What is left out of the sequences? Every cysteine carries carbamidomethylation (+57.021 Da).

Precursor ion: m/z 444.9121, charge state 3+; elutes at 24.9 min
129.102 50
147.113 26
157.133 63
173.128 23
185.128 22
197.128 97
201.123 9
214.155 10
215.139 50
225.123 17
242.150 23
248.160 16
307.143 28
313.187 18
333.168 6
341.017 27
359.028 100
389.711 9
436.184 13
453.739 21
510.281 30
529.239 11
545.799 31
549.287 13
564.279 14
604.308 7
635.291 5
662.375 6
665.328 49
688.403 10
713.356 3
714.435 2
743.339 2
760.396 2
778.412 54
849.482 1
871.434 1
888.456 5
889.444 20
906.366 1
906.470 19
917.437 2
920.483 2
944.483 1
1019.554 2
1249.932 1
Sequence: ELALQITKECK (prob. 99%)
Chemical formula: C57H101N15O19S
Theoretical neutral mass: 1331.7119 Da
Precursor mass error: +1.9 ppm
Share of listed intensity explained: 63%
Bonds covered: 9 of 10
Taxon: Homo sapiens
Residues the ladder does not order: E1-L2
Peak labels: {"129.102": "y1-H2O", "147.113": "y1", "157.133": "int(LA-CO)", "185.128": "int(LA)", "214.155": "int(LQ-CO)", "215.139": "a2", "225.123": "b2-H2O", "242.150": "int(LQ)", "307.143": "y2", "313.187": "int(ALQ)", "333.168": "y5++", "389.711": "y6++", "436.184": "y3", "453.739": "y7++", "510.281": "y8++", "545.799": "y9++", "564.279": "y4", "665.328": "y5", "760.396": "y6-H2O", "778.412": "y6", "888.456": "y7-H2O", "889.444": "y7-NH3", "906.470": "y7", "1019.554": "y8"}

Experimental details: The sample was obtained from Homo sapiens. The study asks how cells balance plasma membrane budding and late endosome fusion in extracellular vesicle release, following up a CRISPRa screen that identified MARCKSL1 as a regulator of CD63 surface display. These runs are gel bands from TurboID proximity biotinylation pull-downs used to find MARCKSL1 interaction partners in human cells. Enzymatic digestion was performed using trypsin. Fragmentation mode: HCD.